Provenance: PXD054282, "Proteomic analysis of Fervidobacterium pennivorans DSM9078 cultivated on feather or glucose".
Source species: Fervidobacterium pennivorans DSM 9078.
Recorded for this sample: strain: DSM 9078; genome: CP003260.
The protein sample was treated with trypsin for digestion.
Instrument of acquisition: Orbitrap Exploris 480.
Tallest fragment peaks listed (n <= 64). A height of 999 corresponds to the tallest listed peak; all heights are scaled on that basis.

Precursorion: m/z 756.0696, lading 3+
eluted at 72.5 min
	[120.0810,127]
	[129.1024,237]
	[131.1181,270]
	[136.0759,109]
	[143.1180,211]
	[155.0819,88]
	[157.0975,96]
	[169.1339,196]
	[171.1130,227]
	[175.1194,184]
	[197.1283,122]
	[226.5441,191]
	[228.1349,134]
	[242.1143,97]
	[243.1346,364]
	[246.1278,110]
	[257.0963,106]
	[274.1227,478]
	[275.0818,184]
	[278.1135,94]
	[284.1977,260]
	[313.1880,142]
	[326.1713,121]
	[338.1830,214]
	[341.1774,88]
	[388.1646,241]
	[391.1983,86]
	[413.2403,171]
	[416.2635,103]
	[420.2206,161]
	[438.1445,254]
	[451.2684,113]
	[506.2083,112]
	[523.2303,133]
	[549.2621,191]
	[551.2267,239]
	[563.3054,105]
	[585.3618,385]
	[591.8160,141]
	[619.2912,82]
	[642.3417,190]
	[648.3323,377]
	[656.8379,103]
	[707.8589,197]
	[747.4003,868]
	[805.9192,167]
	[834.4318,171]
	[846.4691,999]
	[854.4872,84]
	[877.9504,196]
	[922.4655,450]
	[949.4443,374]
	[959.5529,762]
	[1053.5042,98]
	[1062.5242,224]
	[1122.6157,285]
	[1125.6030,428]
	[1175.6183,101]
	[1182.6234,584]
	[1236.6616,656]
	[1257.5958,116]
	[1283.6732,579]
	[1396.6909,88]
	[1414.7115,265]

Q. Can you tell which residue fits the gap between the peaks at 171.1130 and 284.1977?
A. The distance between the peaks is 113.0847, which fits the residue mass of leucine or isoleucine (L/I), 113.0841.

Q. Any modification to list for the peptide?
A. No modifications to list.

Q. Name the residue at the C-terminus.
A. R (arginine).

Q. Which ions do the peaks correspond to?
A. 143.12 [a2+], 171.11 [b2+], 175.12 [y1+], 242.11 [internal SGP], 284.20 [b3+], 413.24 [b4+], 416.26 [y4+], 563.31 [y11++], 591.82 [y12++], 642.34 [y13++], 707.86 [y14++], 805.92 [y16++], 834.43 [y17++], 854.49 [y8+], 877.95 [y18++], 1125.60 [y11+], 1182.62 [y12+], 1283.67 [y13+], 1396.69 [y14-H2O+], 1414.71 [y14+]

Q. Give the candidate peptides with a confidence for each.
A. GLLEVSGPVMTGPSSSHTLGALR
Match probability: 99%
Lower-ranked matches: -
Further peaks fit a co-eluting peptide: IC(cam)NYLVVVESSAR (2+, m/z 755.39): 274.12 [b2+], 388.16 [b3+], 420.22 [y4+], 549.26 [y5+], 551.23 [b4+], 648.33 [y6+], 747.40 [y7+], 846.47 [y8+], 959.55 [y9+], 1122.62 [y10+], 1236.66 [y11+]